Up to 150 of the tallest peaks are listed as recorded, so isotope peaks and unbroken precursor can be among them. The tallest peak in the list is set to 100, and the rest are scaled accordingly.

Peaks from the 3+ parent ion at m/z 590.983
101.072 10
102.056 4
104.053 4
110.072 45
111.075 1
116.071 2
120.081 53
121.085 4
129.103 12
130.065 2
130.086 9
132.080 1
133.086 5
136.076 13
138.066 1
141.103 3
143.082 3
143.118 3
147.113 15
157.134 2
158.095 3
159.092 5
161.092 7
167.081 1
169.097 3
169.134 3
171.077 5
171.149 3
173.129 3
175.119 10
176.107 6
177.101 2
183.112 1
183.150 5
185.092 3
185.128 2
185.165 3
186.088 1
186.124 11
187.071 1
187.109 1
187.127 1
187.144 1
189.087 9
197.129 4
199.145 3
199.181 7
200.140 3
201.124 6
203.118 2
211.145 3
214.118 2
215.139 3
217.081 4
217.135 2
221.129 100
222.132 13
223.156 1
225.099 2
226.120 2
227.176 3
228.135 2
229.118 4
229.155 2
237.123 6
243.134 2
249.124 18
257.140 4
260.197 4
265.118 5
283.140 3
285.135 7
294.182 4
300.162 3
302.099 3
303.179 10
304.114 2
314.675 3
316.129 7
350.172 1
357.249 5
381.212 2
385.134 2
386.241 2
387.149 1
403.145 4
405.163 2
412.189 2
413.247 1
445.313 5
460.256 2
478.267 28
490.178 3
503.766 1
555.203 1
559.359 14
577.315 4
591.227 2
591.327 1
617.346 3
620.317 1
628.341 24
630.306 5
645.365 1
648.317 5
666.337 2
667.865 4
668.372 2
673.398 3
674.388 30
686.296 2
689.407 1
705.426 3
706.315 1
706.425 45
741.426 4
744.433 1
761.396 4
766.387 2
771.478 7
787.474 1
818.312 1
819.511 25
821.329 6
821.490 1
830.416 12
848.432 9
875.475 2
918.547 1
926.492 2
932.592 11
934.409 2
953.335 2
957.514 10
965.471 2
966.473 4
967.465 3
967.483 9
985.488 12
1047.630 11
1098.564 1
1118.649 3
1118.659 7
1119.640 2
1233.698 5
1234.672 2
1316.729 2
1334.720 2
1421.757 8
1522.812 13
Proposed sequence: TFTSTDADLLFNK[Carbamidomethyl]IK [0.90]
Mods: carbamidomethylation on K13 | Theoretical neutral mass: 1769.9200 Da | Cleavages seen: 13 of 14 | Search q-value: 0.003 | From protein: P25-alpha (Tb04.2H8.1370, D6XFL0) | Location: 37-51 | Neutral mass: 1769.927 Da | Order not fixed by the main ion series: T1-F2
Annotation:
- 120.081: immonium F
- 121.085: immonium F isotope
- 129.103: y1-H2O
- 130.086: y1-NH3
- 147.113: y1
- 161.092: int. TS-CO
- 171.077: int. TS-H2O
- 187.071: int. DA
- 189.087: int. TS
- 199.181: int. LL-CO
- 201.124: int. DL-CO
- 217.081: int. TD
- 221.129: a2
- 222.132: a2 isotope
- 227.176: int. LL
- 229.118: int. DL
- 249.124: b2
- 260.197: y2
- 302.099: int. DAD
- 304.114: int. STD
- 350.172: b3
- 403.145: int. TDAD
- 405.163: int. TSTD
- 445.313: y3
- 559.359: y4
- 617.346: y10^2
- 667.865: y11^2
- 668.372: y11^2 isotope
- 706.425: y5
- 819.511: y6
- 821.329: b8-H2O
- 932.592: y7
- 934.409: b9-H2O
- 1047.630: y8
- 1118.659: y9
- 1316.729: y11-H2O
- 1334.720: y11
- 1421.757: y12
- 1522.812: y13

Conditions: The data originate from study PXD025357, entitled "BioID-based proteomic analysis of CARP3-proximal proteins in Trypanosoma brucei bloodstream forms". Taxon: Trypanosoma brucei. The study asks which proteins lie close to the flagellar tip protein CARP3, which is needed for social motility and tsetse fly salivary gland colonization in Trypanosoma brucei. Sample details: material: cells; time: bloodstream form. Digestion: trypsin. Acquisition instrument: Q Exactive. Peaks come from MaxQuant's processed lists, in which most multiply charged fragments are given as 1+.